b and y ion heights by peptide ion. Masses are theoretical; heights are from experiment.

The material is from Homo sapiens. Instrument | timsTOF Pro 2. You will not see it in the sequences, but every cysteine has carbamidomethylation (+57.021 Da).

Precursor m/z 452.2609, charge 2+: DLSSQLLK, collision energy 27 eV
#1 229.12   84 "b2"
#2 260.20   87 "y2"
#3 316.15   88 "b3"
#4 373.28   120 "y3"
#5 403.18   96 "b4"
#6 501.34   33 "y4"
#7 588.37   134 "y5"
#8 644.32   83 "b6"
#9 675.40   999 "y6"
#10 788.49   46 "y7"

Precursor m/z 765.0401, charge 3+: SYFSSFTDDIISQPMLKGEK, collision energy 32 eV
#1 251.10   999 "b2"
#2 398.17   549 "b3"
#3 461.27   578 "y4"
#4 485.20   549 "b4"
#5 572.24   257 "b5"
#6 737.38   342 "y13^2"
#7 787.91   564 "y14^2"
#8 802.45   364 "y7"
#9 820.35   150 "b7"
#10 861.44   671 "y15^2"
#11 904.96   478 "y16^2"
#12 930.51   371 "y8"
#13 948.47   728 "y17^2"
#14 1009.48   392 "b18^2"
#15 1017.54   207 "y9"
#16 1022.01   671 "y18^2"
#17 1074.00   350 "b19^2"
#18 1103.54   300 "y19^2"
#19 1130.62   257 "y10"
#20 1243.71   171 "y11"
#21 1358.73   235 "y12"
#22 1574.81   257 "y14"

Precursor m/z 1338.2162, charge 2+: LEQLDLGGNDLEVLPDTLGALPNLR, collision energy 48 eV
#1 484.28   861 "b4"
#2 499.30   896 "y4"
#3 599.30   689 "b5"
#4 612.38   500 "y5"
#5 712.39   999 "b6"
#6 740.44   706 "y7"
#7 853.53   431 "y8"
#8 954.57   568 "y9"
#9 1055.50   689 "b10"
#10 1166.65   655 "y11"
#11 1279.74   379 "y12"
#12 1297.63   241 "b12"
#13 1378.81   431 "y13"
#14 1396.70   655 "b13"
#15 1509.78   344 "b14"

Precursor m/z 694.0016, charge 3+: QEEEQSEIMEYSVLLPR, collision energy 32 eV
#1 385.26   555 "y3"
#2 488.78   888 "y8^2"
#3 498.34   487 "y4"
#4 516.19   316 "b4"
#5 597.41   341 "y5"
#6 644.25   512 "b5"
#7 684.44   683 "y6"
#8 847.50   743 "y7"
#9 860.33   999 "b7"
#10 973.41   393 "b8"
#11 976.55   196 "y8"
#12 1104.45   341 "b9"
#13 1107.59   461 "y9"
#14 1220.67   85 "y10"
#15 1233.49   94 "b10"